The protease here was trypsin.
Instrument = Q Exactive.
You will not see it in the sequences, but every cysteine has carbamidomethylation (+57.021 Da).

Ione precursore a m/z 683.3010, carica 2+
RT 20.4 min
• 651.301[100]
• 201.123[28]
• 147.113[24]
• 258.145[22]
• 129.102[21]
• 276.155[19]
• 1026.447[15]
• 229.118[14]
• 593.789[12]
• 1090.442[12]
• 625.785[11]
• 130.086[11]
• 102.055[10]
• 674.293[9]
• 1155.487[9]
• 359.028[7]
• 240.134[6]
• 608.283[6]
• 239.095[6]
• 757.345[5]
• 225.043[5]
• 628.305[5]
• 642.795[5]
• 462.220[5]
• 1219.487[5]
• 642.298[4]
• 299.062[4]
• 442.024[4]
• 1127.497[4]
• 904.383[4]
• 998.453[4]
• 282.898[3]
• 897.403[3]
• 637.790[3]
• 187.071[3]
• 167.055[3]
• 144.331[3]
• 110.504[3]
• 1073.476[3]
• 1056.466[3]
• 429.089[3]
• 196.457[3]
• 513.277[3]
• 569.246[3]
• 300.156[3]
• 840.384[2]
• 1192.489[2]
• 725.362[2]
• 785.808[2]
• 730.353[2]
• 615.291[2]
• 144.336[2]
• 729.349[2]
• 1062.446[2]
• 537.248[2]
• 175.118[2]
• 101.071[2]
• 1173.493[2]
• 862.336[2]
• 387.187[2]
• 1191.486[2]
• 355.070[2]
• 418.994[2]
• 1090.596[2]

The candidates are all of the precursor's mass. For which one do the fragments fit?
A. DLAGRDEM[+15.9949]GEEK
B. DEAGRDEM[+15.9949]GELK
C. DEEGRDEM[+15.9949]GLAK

A, sequence DLAGRDEM[+15.9949]GEEK.

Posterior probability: 99%
Fragment matches:
ion	m/z
y1	147.113
y2	276.155
y4	462.220
y10 2+	569.246
y11 2+	625.785
b2	229.118
b3	300.156
b5	513.277
b6	628.305
b7	757.345
b8	904.383
b10	1090.442
b11	1219.487
y1-H2O	129.102
y1-NH3	130.086
y2-H2O	258.145
y3-H2O	387.187
y10-CH4SO 2+	537.248
y11-CH4SO 2+	593.789
b8-CH4SO	840.384
b9-CH4SO	897.403
b10-CH4SO	1026.447
b11-CH4SO	1155.487
a2	201.123
a7	729.349
a10	1062.446
a11	1191.486
parent-CH4SO 2+	651.301
parent-H2O 2+	674.293
immonium E	102.055
a11 isotope	1192.489